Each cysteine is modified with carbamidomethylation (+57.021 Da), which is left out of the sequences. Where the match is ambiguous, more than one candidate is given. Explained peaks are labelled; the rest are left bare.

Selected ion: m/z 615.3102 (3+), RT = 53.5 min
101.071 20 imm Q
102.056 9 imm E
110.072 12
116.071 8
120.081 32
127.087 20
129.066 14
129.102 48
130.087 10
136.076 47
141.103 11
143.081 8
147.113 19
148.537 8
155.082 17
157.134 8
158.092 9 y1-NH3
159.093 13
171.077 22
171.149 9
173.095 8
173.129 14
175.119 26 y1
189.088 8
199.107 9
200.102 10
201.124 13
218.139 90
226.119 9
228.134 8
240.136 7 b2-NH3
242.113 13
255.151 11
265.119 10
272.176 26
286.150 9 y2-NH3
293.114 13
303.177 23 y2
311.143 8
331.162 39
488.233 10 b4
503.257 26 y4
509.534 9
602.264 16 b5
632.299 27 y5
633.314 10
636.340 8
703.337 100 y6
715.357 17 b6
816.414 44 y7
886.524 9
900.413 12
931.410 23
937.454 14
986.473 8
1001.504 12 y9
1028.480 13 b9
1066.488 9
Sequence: KQCANLQNAIAEAEQR (firm)
Modifications: only the fixed ones
Theoretical neutral mass: 1842.9006 Da
Precursor mass error: +4.4 ppm
Share of listed intensity explained: 34%
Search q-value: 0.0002
Protein's organism: Mus musculus
Measured neutral mass: 1842.909 Da
Residues whose order the peaks leave open: K1-A4, N8-A9, A13-E14

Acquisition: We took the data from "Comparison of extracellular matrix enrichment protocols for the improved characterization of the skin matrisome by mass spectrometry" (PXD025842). Derived from Mus musculus. enzyme=trypsin. Acquired on Q Exactive HF.